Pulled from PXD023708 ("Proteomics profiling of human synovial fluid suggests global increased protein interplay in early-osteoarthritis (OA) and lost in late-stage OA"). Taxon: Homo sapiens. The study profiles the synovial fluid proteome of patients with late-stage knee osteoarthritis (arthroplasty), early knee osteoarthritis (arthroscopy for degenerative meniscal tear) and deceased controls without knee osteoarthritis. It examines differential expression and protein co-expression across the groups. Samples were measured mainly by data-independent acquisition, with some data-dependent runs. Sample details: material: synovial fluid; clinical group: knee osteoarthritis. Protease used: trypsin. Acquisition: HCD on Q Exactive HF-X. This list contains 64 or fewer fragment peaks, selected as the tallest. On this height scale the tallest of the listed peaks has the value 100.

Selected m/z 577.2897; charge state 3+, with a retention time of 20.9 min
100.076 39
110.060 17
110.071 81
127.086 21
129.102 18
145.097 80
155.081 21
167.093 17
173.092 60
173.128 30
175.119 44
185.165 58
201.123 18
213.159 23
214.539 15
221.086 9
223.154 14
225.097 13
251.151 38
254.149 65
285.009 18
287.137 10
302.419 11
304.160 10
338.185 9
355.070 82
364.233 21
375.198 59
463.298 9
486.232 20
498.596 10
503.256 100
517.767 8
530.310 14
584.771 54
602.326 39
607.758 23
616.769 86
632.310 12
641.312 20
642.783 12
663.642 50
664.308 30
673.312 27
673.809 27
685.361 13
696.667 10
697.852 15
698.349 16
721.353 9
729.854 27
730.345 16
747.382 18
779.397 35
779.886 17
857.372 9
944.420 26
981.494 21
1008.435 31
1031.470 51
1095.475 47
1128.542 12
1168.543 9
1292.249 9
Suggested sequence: ATVILHSGSDM(ox)VQAER
Certainty: 0.99
PTMs: oxidation on M11; Formula: C71H120N22O26S; Calculated mass: 1728.8465 Da; Precursor mass error: +0.5 ppm; Bond coverage: 12 of 15; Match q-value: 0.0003; Protein's organism: Homo sapiens; Precursor neutral mass: 1728.847 Da; Order taken from the database: A1-T2, G8-D10
Explained peaks: 503.256 [y(4)] | 616.769 [y(11)++] | 110.071 [Imm-H] | 145.097 [a(2)] | 254.149 [b(3)-H2O] | 173.092 [b(2)] | 375.198 [y(3)] | 185.165 [int VI-CO] | 584.771 [y(11)-CH4SO++] | 1031.470 [y(10)-CH4SO] | 1095.475 [y(10)] | 175.119 [y(1)] | 602.326 [y(5)] | 251.151 [int LH] | 1008.435 [y(9)] | 664.308 [y(12)-H2O++] | 173.128 [int TV-CO] | 673.809 [y(12)++ isotope] | 729.854 [y(13)++] | 673.312 [y(12)++] | 607.758 [y(11)-H2O++] | 213.159 [int VI] | 364.233 [int ILH] | 155.081 [b(2)-H2O] | 981.494 [b(10)] | 486.232 [y(4)-NH3] | 641.312 [y(12)-CH4SO++] | 201.123 [int TV] | 698.349 [y(13)-CH4SO++ isotope] | 697.852 [y(13)-CH4SO++] | 223.154 [int LH-CO] | 685.361 [y(6)-CH4SO] | 225.097 [int HS] | 1128.542 [b(11)] | 304.160 [y(2)] | 287.137 [y(2)-NH3] | 338.185 [int LHS]